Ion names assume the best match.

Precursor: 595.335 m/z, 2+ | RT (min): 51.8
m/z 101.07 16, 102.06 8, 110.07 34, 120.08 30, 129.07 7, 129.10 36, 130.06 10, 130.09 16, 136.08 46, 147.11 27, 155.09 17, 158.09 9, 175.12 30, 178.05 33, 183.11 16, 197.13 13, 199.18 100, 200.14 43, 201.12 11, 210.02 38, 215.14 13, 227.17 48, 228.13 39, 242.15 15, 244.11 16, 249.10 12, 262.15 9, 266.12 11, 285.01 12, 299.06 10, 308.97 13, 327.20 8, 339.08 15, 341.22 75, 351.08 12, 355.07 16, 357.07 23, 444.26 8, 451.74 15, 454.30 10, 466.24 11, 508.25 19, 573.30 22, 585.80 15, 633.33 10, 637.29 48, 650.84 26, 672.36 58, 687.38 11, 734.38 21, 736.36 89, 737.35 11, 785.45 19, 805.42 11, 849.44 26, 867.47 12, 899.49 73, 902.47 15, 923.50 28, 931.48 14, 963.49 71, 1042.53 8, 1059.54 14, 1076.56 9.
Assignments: immonium E (102.06), y(1)-NH3 (158.09), y(1) (175.12), a(2) (199.18), b(2) (227.17), y(2) (262.15), internal NIV (327.20), b(3) (341.22), y(4)-CH4SO (444.26), b(4) (454.30), y(4) (508.25), y(5)-CH4SO (573.30), y(5) (637.29), y(6)-CH4SO (672.36), y(6) (736.36), y(6) 13C (737.35), y(7)-CH4SO (785.45), y(7) (849.44), y(8)-CH4SO (899.49), y(8) (963.49), y(9)-NH3 (1059.54)
Best candidate: IINIVEVM[Oxidation]SR
Match probability: 99%
Alternatives: none found
Calculated mass: 1188.6536 Da
Explained intensity: 48%
Backbone bonds with an ion: 7 of 9
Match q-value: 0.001
Neutral mass: 1188.655 Da
Residues whose order the peaks leave open: V7-M8

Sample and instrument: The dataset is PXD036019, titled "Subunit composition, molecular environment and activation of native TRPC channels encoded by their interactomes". Species listed for the study: Mus musculus and Rattus norvegicus. Recorded for this sample: material: brain plasma membrane-enriched fraction; genotype: TRPC1 knockout; treatment: affinity purification with anti-TRPC1 antibodies (1A+1B); extract: solubilised in ComplexioLyte CL-91. Proteins were subjected to digestion with trypsin.